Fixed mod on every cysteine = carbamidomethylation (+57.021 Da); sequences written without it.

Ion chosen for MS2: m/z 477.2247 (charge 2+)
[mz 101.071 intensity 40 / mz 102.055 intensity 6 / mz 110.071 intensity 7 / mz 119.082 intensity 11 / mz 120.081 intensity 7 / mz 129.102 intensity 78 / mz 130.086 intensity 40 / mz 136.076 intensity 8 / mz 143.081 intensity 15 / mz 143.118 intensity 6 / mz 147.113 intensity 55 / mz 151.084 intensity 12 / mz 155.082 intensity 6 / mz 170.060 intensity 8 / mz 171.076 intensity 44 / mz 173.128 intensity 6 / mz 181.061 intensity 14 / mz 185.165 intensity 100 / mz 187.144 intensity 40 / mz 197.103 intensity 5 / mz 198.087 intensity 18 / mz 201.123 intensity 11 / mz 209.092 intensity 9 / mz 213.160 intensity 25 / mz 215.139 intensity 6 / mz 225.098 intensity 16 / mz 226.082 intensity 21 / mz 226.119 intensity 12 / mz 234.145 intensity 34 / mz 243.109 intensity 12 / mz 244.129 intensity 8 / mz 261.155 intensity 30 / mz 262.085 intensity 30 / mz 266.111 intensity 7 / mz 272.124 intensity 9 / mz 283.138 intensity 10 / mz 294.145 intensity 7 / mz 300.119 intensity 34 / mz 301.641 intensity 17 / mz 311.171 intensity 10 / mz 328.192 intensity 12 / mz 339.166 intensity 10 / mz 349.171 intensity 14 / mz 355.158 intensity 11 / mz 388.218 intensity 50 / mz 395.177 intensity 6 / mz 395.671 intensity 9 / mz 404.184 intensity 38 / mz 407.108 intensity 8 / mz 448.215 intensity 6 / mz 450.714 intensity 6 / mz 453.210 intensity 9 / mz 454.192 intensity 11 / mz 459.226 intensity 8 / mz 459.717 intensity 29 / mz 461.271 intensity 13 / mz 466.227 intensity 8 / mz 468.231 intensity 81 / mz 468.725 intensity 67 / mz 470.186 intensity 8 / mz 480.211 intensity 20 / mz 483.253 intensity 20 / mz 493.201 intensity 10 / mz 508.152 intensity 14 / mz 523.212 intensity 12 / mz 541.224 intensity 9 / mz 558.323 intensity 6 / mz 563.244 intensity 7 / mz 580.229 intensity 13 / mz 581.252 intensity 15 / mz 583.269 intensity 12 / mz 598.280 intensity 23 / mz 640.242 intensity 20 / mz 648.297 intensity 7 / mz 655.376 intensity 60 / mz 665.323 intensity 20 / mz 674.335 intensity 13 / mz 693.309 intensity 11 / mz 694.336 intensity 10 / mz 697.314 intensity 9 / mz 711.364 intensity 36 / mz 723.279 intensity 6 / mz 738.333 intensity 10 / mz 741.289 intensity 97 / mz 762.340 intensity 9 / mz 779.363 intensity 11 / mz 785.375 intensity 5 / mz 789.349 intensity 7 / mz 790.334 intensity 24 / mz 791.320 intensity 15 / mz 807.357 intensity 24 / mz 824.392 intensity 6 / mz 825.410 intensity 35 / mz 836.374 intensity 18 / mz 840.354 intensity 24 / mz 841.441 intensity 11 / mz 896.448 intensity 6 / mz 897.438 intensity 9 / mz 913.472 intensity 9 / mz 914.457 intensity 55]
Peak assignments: y1 +K at 147.113 | y2 +S at 234.145 | y3 +D at 349.171 | y4 +M at 480.211 | y5 +C at 640.242 | y6 +T at 741.289 | y7 +V at 840.354 | b2 +IV at 213.160 | y1-H2O at 129.102 | y1-NH3 at 130.086 | y6-H2O at 723.279 | a2 at 185.165 | internal CMD at 407.108 | internal TCMD at 508.152
Proposed sequence: IVTCMDSK
ID confidence: high
Modified residues: only the fixed ones | Elemental formula: C38H68N10O14S2 | Calculated monoisotopic mass: 952.4358 Da | Mass error: -1.0 ppm | Intensity explained: 27% | Backbone bonds with an ion: 7 of 7 | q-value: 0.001 | Observed mass: 952.435 Da | Order not fixed by the main ion series: none

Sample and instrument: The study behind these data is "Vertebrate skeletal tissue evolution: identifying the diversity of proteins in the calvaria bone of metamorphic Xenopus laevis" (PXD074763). Organism of origin: Xenopus laevis. Conditions of this sample: material: calvaria bone (frontoparietal); time: stage NF60 (metamorphic tadpole). Enzyme: trypsin. The instrument in this experiment was Q Exactive HF-X; ions were fragmented by HCD.